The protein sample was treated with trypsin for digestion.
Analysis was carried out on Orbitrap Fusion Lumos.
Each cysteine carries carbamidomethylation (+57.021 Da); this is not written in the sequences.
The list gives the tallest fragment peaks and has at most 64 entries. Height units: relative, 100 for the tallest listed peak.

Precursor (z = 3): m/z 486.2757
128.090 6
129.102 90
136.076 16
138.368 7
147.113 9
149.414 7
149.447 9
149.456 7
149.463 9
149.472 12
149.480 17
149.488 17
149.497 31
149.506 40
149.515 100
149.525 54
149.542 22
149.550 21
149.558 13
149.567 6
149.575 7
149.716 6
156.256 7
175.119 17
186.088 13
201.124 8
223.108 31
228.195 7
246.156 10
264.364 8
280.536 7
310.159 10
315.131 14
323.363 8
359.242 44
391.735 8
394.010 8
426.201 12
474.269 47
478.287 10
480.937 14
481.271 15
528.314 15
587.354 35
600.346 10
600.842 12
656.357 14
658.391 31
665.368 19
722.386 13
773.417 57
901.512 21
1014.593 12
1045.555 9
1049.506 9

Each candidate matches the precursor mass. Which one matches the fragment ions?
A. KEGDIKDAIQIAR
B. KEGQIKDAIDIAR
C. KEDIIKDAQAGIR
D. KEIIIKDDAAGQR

(B)

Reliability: 99%
Assigned peaks: 149.575 b3-NH3²⁺; 175.119 y1; 246.156 y2; 315.131 internal-EGQ; 359.242 y3; 426.201 b4-NH3; 474.269 y4; 587.354 y5; 600.346 y11²⁺; 600.842 y11²⁺ 13C; 656.357 y12-NH3²⁺; 658.391 y6; 773.417 y7; 901.512 y8; 1014.593 y9